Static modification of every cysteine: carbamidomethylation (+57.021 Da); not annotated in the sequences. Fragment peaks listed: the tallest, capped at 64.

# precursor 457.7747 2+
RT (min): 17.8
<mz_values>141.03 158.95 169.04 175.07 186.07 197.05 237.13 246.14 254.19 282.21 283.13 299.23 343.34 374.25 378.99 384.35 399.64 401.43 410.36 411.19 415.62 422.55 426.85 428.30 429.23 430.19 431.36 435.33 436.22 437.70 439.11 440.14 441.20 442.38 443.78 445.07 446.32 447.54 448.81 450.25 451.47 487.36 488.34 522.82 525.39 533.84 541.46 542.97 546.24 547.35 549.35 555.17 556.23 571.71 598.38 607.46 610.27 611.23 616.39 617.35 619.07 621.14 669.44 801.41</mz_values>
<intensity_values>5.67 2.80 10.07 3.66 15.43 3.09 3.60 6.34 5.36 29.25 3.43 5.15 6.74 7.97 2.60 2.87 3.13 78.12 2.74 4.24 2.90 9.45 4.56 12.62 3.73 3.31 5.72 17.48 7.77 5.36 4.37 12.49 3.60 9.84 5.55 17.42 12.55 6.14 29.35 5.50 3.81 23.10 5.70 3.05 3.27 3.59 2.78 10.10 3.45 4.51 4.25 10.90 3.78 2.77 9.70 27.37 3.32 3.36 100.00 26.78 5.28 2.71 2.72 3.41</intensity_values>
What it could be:
#1 NLAEKLAR, 80%
#2 NALEKLAR, 5%
Neutral mass: 913.535 Da
Assignments for the leading candidate: 175.07 y1 | 246.14 y2 | 282.21 b3-NH3 | 299.23 b3 | 410.36 b4-H2O | 411.19 b4-NH3 | 428.30 b4 | 429.23 b4 13C | 448.81 precursor-H2O++ | 487.36 y4 | 488.34 y4 13C | 598.38 y5-H2O | 616.39 y5 | 617.35 y5 13C

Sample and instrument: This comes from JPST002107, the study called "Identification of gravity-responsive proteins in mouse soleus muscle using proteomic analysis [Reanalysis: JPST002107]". In terms of species, the sample is from Mus musculus. The sample: strain: C57BL/6J; material: soleus muscle; treatment: hypergravity. The digest was prepared with trypsin. The experiment used LTQ Orbitrap Elite as its mass spectrometer. Low-resolution MS/MS; allow 0.5 m/z on fragment masses.